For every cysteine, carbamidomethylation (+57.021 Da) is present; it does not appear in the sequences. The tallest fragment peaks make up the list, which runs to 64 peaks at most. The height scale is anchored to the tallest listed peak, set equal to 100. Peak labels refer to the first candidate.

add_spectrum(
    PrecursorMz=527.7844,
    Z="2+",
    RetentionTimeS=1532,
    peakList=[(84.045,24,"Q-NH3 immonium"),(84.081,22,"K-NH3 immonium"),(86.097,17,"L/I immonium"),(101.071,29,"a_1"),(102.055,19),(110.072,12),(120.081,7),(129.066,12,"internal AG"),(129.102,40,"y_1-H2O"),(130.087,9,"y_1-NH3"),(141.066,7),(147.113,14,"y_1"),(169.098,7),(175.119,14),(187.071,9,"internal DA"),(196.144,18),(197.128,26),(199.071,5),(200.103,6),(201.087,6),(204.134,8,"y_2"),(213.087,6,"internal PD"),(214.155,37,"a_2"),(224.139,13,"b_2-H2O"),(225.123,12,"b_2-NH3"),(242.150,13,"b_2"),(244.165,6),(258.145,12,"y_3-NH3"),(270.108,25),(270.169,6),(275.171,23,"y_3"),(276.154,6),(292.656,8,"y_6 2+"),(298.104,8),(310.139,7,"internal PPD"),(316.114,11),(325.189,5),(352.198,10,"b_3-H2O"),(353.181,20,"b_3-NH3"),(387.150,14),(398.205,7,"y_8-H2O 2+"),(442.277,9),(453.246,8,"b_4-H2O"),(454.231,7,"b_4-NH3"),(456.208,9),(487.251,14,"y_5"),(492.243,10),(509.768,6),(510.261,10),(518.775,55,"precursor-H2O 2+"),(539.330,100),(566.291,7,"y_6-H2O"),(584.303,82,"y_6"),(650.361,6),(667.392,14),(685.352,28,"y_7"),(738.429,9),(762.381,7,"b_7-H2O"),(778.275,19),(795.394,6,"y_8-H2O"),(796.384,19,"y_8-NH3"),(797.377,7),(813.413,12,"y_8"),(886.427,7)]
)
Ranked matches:
1) QIQTPPDAGK: 0.99
Modified residues: none
Intensity explained: 59%
Cleavages seen: 7 of 9
From protein: Transcription initiation factor TFIID subunit 3 (TAF3, Q5VWG9)
Organism: Homo sapiens
Neutral mass: 1053.554 Da
Stretches of unproven order: Q1-I2, P6-D7

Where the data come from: organism=Homo sapiens. The sample: strain: HEK293T; material: cells. The protease used was trypsin. Acquired with HCD fragmentation.